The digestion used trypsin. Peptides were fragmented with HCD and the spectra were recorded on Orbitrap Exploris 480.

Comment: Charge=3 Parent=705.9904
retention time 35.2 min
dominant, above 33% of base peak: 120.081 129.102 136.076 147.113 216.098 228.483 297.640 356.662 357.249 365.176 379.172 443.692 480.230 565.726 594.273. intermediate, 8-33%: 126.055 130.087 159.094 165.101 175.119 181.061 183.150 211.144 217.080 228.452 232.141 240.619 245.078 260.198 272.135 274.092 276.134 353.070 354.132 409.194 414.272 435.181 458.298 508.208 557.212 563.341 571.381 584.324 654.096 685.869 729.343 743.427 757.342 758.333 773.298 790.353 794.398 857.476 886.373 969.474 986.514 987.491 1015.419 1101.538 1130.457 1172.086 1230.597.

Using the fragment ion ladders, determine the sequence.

The precursor m/z of 705.9904 at charge 3+ translates to a neutral mass of 2114.949 Da.

y ions, from the C-terminus, starting at water plus a proton (19.018):
y1 147.113: +128.095 = K
y2 260.198: +113.085 = L/I
y3 357.249: +97.051 = P
y4 458.298: +101.049 = T
y5 571.381: +113.083 = L/I
y7 743.427: +172.046 = a gap that fits D + G (order open)
y8 857.476: +114.049 = N
y9 986.514: +129.038 = E
y10 1101.538: +115.024 = D
y11 1230.597: +129.059 = E
Going from the last y ion to the whole peptide (MH+): 885.36 = an open gap

b ions read from the N-terminal end; the starting point is a proton (1.007):
b2 272.135: +271.128 = a gap that fits D + R (order open)
b3 409.194: +137.059 = H
b4 480.230: +71.036 = A
b5 594.273: +114.043 = N
b6 757.342: +163.069 = Y
b7 886.373: +129.031 = E
b8 1015.419: +129.046 = E
b9 1130.457: +115.038 = D

Partial sequence: <271.128>HANYEEDEN<172.046>LTPLK. I and L are not distinguished.

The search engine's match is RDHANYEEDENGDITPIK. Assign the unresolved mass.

271.128: RD, 271.128 by calculation
172.046: GD, 172.048 by calculation
Calculated mass 2114.950 Da; observed 2114.949 Da.

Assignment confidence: 0.99
Annotated peaks: y1 147.113, y2 260.198, y3 357.249, y4 458.298, y5 571.381, y7 743.427, y8 857.476, y9 986.514, y10 1101.538, y11 1230.597, b2 272.135, b3 409.194, b4 480.230, b4^2 240.619, b5 594.273, b5^2 297.640, b6 757.342, b6^2 379.172, b7 886.373, b7^2 443.692, b8 1015.419, b8^2 508.208, b9 1130.457, b9^2 565.726, b13^2 773.298, y1-H2O 129.102, y1-NH3 130.087, y9-NH3 969.474, b7-NH3^2 435.181, b9-NH3^2 557.212, a6 729.343, int(PI-CO) 183.150, int(PI) 211.144, int(ED-CO) 217.080, int(ED) 245.078, Imm-Y 136.076